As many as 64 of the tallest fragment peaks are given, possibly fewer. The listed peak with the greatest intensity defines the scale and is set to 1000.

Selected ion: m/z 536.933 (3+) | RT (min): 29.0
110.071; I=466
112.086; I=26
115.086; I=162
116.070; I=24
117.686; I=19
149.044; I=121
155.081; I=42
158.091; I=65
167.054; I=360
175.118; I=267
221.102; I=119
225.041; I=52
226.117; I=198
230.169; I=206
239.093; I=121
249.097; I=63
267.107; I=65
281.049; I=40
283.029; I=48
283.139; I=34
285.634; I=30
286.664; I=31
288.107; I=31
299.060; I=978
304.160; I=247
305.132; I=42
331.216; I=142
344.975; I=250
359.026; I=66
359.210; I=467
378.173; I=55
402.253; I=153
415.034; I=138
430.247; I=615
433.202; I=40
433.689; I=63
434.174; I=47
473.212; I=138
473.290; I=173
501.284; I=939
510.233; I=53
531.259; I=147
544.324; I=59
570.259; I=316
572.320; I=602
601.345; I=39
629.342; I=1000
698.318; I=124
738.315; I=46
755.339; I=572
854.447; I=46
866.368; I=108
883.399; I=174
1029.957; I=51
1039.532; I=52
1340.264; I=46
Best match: [TMT6plex]-EAAAGPQGQHEER (very high, 99%)
PTMs: a TMT 6/10/11-plex tag on the N-terminus
Chemical formula: C63[13C]4H106N21[15N]O24
Monoisotopic mass: 1607.7855 Da
Order not shown by the fragments: none
Fragment ions:
- 110.071: imm H
- 112.086: imm R-NH3
- 155.081: internal GP
- 158.091: y1-NH3
- 175.118: y1
- 226.117: internal PQ
- 230.169: whole tag
- 249.097: internal HE-H2O
- 267.107: internal HE
- 283.139: internal GPQ
- 285.634: y4^2
- 304.160: y2
- 331.216: a1
- 359.210: b1
- 378.173: y6^2
- 402.253: a2
- 430.247: b2
- 433.202: y3
- 433.689: y7-NH3^2
- 473.290: a3
- 501.284: b3
- 510.233: y9-H2O^2
- 531.259: precursor-NH3^3
- 544.324: a4
- 570.259: y4
- 572.320: b4
- 601.345: a5
- 629.342: b5
- 698.318: y5
- 738.315: y6-NH3
- 755.339: y6
- 854.447: b7
- 866.368: y7-NH3
- 883.399: y7
- 1039.532: b9

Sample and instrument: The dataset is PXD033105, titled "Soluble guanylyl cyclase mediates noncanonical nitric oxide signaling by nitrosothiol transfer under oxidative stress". Species in the dataset: Mus musculus and Rattus norvegicus. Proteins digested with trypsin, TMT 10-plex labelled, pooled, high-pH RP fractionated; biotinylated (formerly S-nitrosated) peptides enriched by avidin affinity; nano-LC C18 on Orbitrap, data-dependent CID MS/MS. Peptides were produced with trypsin as the protease. Spectra from Q Exactive HF.